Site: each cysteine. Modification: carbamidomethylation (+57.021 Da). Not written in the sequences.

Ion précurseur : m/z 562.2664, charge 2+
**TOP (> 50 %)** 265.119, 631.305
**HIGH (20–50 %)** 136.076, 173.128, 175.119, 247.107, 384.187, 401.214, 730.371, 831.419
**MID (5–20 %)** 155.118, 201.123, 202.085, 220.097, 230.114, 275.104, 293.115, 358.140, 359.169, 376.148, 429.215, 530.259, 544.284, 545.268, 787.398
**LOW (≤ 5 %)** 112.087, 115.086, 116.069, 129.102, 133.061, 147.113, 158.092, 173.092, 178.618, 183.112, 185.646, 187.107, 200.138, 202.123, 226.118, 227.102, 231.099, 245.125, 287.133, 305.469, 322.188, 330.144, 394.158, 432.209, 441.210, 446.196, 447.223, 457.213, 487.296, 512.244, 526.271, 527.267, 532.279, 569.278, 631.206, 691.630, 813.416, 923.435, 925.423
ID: EYTVTEPER (0.99)
Mods: none; Intensity explained: 69%; Backbone bonds with an ion: 6 of 8; Source protein: Nidogen-1 (NID1, P14543); Precursor neutral mass: 1122.518 Da; Residues the ladder does not order: E1-Y2, P7-E8
Peaks accounted for:
631.305: y_5
265.119: a_2
831.419: y_7
401.214: y_3
175.119: y_1
136.076: immonium Y
730.371: y_6
173.128: int TV-CO
384.187: y_3-NH3
530.259: y_4
376.148: b_3-H2O
275.104: b_2-H2O
293.115: b_2
201.123: int TV
512.244: y_4-H2O
183.112: int TV-H2O
394.158: b_3
158.092: y_1-NH3
813.416: y_7-H2O
112.087: immonium R-NH3
231.099: int TE
287.133: y_2-NH3
227.102: int EP

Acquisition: Taxonomy: Homo sapiens. Proteins were digested with trypsin. The measurements used Orbitrap Fusion Lumos as the mass spectrometer and HCD for fragmentation.